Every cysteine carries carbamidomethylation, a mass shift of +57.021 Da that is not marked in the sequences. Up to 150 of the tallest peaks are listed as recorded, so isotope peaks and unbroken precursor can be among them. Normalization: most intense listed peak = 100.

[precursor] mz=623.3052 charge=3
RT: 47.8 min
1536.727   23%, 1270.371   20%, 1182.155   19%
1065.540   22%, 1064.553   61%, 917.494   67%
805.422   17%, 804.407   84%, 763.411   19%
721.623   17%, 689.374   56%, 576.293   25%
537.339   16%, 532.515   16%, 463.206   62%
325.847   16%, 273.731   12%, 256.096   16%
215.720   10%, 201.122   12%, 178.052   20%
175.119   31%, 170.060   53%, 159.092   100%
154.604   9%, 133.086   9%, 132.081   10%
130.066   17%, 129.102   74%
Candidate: WGTDESKFIDILCQR [99%]
Molecular formula: C82H126N22O26S | Calculated mass: 1866.8934 Da | Explained intensity: 53% | Backbone bonds with an ion: 7 of 14
Fragment annotation: 159.092 is W immonium | 175.119 is y1 | 463.206 is y3 | 576.293 is y4 | 689.374 is y5 | 804.407 is y6 | 917.494 is y7 | 1064.553 is y8

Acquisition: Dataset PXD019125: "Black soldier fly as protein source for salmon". The sample was taken from Salmo salar. Protein digestion was performed with trypsin. Spectra from Q Exactive, fragmentation method HCD.